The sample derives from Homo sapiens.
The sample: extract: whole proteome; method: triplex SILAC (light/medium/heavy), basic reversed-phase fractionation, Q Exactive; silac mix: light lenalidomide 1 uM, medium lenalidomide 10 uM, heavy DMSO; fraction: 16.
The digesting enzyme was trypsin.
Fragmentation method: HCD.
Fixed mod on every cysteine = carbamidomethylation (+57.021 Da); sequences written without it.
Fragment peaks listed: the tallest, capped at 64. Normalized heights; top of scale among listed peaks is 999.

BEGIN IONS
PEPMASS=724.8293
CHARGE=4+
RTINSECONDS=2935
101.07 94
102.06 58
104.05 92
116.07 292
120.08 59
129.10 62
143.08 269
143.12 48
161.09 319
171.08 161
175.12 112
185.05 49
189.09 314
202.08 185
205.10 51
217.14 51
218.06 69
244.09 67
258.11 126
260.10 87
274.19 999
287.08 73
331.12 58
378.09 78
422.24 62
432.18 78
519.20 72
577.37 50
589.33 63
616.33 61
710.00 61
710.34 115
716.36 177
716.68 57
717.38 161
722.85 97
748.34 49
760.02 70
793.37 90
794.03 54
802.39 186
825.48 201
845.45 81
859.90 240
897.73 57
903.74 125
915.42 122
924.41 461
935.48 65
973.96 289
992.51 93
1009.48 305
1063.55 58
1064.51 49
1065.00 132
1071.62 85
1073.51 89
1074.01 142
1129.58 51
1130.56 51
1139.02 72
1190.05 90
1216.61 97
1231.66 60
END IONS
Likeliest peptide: STSNETMQAVEDGDSKSHFQQSLDVR - 0.99
Modified residues: none; Calculated monoisotopic mass: 2895.2941 Da; Mass error: -2.1 ppm; Intensity explained: 69%; Backbone bonds with an ion: 18 of 25; Observed mass: 2895.288 Da; Order not fixed by the main ion series: S1-T2, S3-E5, G13-D14, S15-K16, S22-D24
Peak annotations: 175.12 y1 | 274.19 y2 | 589.33 y5 | 717.38 y6 | 845.45 y7 | 992.51 y8 | 1129.58 y9 | 1216.61 y10 | 716.36 y12 2+ | 802.39 y14 2+ | 859.90 y15 2+ | 924.41 y16 2+ | 973.96 y17 2+ | 1009.48 y18 2+ | 1073.51 y19 2+ | 1139.02 y20 2+ | 793.37 y21 3+ | 189.09 b2 | 519.20 b5 | 915.42 y16-H2O 2+ | 1064.51 y19-H2O 2+ | 1065.00 y19-NH3 2+ | 171.08 b2-H2O | 258.11 b3-H2O | 161.09 a2 | 202.08 internal-SN | 244.09 internal-NE | 260.10 internal-MQ | 331.12 internal-SNE | 101.07 imm(Q) | 102.06 imm(E) | 104.05 imm(M) | 120.08 imm(F) | 1074.01 y19 2+ 13C